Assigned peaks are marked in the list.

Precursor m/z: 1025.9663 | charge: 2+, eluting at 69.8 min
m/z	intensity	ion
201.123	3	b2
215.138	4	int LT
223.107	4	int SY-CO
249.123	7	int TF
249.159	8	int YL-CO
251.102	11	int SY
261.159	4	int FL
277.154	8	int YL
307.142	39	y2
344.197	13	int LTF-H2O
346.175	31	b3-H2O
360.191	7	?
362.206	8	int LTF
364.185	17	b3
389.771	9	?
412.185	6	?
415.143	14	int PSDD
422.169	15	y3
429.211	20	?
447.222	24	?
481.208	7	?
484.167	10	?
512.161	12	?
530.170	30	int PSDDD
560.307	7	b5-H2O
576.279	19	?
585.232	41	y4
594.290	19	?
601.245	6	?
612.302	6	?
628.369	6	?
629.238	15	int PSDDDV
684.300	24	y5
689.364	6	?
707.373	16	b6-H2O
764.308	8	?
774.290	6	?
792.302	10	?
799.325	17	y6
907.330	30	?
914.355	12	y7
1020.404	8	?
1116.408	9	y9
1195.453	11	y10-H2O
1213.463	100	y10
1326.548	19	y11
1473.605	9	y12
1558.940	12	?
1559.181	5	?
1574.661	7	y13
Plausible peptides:
1. ISYLTFLPSDDDVYDC(cam)K, 99%
Chemical formula: C92H135N19O32S
Calculated monoisotopic mass: 2049.9241 Da
Mass error: -3.0 ppm
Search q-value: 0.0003
Observed mass: 2049.918 Da
Residues whose order the peaks leave open: I1-S2, S9-D10, C16-K17

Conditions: Species sampled: Bos taurus. The study asks how infection with the parasite Theileria annulata changes the protein cargo of extracellular vesicles released by host cells. EV were isolated from a bovine lymphosarcoma cell line (BL20) and the same line infected in vitro with T. annulata (TBL20), with six biological replicates each, and compared by label-free proteomics. Sample details: strain: TBL20 (BL20 infected with Theileria annulata Hissar); material: extracellular vesicles from culture supernatant; treatment: Theileria annulata infection; time: 12 hours conditioning; medium: RPMI with 20% EV-depleted fetal calf serum; extract: ultracentrifugation EV pellet, tryptic digest. Digestion of the proteins employed trypsin. Instrument | Q Exactive.